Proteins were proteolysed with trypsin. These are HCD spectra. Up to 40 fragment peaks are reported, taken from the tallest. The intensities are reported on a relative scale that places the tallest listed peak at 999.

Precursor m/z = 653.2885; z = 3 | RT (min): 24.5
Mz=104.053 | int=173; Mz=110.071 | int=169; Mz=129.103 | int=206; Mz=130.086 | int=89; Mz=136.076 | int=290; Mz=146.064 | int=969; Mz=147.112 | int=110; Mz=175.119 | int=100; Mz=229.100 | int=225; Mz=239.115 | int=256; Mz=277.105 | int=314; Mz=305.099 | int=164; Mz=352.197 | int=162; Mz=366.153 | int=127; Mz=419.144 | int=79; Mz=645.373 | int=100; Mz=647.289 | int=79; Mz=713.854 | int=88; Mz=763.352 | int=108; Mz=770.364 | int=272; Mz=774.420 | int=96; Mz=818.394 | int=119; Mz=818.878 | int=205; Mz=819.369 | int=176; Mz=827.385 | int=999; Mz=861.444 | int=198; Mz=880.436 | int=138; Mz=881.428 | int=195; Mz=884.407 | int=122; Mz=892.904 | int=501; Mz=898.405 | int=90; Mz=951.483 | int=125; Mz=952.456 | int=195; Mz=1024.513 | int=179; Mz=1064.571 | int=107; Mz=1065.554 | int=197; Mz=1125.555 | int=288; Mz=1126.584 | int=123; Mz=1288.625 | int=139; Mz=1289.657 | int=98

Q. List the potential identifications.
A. (+42.01)-MMNGGHYTYSENRVEK [very strong]

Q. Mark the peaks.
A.
  104.05 Imm-M
  110.07 Imm-H
  129.10 y1-18
  130.09 y1-17
  136.08 Imm-Y
  146.06 a1
  147.11 y1
  277.11 a2
  305.10 b2
  366.15 internal NGGH
  419.14 b3
  645.37 y5
  647.29 parent-18^3
  770.36 y13^2
  774.42 y6
  818.39 y14-18^2
  818.88 y14-17^2
  827.39 y14^2
  861.44 y7
  884.41 y15-17^2
  892.90 y15^2
  1024.51 y8
  1125.56 y9
  1288.63 y10

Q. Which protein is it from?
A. Parkinson disease protein 7 (PARK7, Q99497), residues 133 to 148.

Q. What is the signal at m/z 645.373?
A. The peak at m/z 645.373 is y5: the last 5 residues (NRVEK), charge 1+.

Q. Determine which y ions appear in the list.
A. y1, y5, y6, y7, y8, y9, y10, y13, y14 and y15.

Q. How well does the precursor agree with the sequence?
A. We calculate m/z 653.2892, so the error is -1.1 ppm.